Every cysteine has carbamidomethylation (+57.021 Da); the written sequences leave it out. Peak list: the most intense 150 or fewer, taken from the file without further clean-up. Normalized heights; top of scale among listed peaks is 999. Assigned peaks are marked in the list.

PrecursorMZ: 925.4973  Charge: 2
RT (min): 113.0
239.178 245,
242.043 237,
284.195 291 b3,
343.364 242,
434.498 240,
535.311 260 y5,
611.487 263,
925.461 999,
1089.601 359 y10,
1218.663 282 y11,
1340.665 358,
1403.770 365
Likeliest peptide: VALYNAENVEVILTSSK, probable, 90%
Modified residues: none; Elemental formula: C82H136N20O28; Matched intensity: 29%; Cleavages seen: 4 of 16; Source protein: Cytochrome P450 4V2 (CYP4V2, Q6ZWL3); Cleavage: one end was not made by the enzyme; Stretches of unproven order: V1-L3, Y4-A6, N8-I12, L13-K17

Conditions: Biological source: Homo sapiens. Sample details: material: retinal pigment epithelium, organelle-enriched fraction; clinical group: early AMD (Minnesota Grading System stage 2). Protease used: trypsin. The measurements were made on Orbitrap Fusion Lumos.